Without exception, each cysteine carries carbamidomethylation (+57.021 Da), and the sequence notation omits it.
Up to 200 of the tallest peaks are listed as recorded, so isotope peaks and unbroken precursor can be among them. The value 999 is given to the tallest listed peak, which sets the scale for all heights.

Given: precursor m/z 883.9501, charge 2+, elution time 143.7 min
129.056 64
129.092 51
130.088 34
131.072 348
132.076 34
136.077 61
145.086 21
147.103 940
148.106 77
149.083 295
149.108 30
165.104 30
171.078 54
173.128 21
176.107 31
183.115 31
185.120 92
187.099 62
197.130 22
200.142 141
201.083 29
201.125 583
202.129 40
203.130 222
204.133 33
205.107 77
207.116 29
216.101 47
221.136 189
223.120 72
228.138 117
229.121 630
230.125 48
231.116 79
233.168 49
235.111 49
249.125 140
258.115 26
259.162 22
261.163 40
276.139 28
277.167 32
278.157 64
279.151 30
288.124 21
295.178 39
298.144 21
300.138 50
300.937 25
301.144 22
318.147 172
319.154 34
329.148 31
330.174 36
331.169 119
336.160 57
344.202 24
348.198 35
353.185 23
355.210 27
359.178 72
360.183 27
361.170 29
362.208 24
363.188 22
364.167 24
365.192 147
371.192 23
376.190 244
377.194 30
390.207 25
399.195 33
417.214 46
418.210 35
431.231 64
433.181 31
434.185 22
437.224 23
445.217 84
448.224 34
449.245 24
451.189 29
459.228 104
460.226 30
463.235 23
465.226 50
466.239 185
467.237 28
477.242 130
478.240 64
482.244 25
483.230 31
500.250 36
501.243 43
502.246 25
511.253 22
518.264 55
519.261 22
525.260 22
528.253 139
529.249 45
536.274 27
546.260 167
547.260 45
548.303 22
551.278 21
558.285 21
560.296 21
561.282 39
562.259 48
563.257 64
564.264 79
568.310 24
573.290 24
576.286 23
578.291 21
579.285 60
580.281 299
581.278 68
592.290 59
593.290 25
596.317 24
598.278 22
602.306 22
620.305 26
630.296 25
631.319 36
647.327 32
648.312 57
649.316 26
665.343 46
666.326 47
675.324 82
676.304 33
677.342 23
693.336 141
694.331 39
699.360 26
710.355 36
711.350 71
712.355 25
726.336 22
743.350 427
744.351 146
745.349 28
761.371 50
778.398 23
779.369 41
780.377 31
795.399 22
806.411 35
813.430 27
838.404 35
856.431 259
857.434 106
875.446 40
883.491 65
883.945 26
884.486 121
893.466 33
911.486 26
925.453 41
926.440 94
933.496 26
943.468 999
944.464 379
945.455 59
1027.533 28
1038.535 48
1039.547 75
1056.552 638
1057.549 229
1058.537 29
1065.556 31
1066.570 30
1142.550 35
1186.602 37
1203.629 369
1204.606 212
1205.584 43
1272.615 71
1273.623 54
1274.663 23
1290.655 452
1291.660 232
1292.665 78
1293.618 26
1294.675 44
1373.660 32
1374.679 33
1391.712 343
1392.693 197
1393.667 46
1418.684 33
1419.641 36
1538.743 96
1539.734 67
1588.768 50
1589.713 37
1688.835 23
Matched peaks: y8 = 943.468; y9 = 1056.552; b2 = 229.121; a2 = 201.125; y11 = 1290.655; y6 = 743.350; y8 13C = 944.464; y10 = 1203.629; y12 = 1391.712; y5 = 580.281; y7 = 856.431; b3 = 376.190; y11 13C = 1291.660; y9 13C = 1057.549; y4 = 466.239; internal FTS-18 = 318.147; b5-18 = 546.260; y3 = 365.192; y6 13C = 744.351; b6-18 = 693.336; internal FT = 249.125; b4 = 477.242; y7 13C = 857.434; b4-18 = 459.228; y8-17 = 926.440; internal FT-18 = 231.116; b5 = 564.264; y11 13C2 = 1292.665; b6 = 711.350; y5-17 = 563.257; y2 = 278.157; Imm-Y = 136.077; internal FTS = 336.160; y13-17^2 = 761.371; internal SF = 235.111; internal LF-28 = 233.168; b2 13C = 230.125; y9-18 = 1038.535; internal NT = 216.101; b5-18 13C = 547.260; y8-18 = 925.453; precursor-17^2 = 875.446; a2 13C = 202.129; internal LF = 261.163; y10-17 = 1186.602; a3 = 348.198; b7-18 = 806.411; y1-17 = 130.088; y4-18 = 448.224; b8-18 = 893.466; y12-17 = 1374.679; internal FTSF = 483.230; b3 13C = 377.194; internal SF-28 = 207.116; y6 13C2 = 745.349; a5 = 536.274; precursor^2 = 883.945; b6 13C = 712.355; a4 = 449.245; y8-18^2 = 463.235; y6-17 = 726.336; y10^2 = 602.306
Proposed sequence: DLFTSFISLYNTSMK
Confidence: 99%
Competing matches: nothing close
Modified residues: none | Formula: C81H123N17O25S | Calculated mass: 1765.8597 Da | Mass error: +14.7 ppm | Cleavages seen: 12 of 14 | Specificity: one end was not made by the enzyme

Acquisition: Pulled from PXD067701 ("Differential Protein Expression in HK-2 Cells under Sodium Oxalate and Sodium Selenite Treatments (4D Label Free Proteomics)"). Source organism: Homo sapiens. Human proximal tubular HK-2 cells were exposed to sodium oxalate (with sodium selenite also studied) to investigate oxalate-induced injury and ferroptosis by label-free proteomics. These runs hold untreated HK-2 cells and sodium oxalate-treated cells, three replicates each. The sample: strain: HK-2; material: cells. enzyme=trypsin. The measurements used Q Exactive as the mass spectrometer and HCD for fragmentation.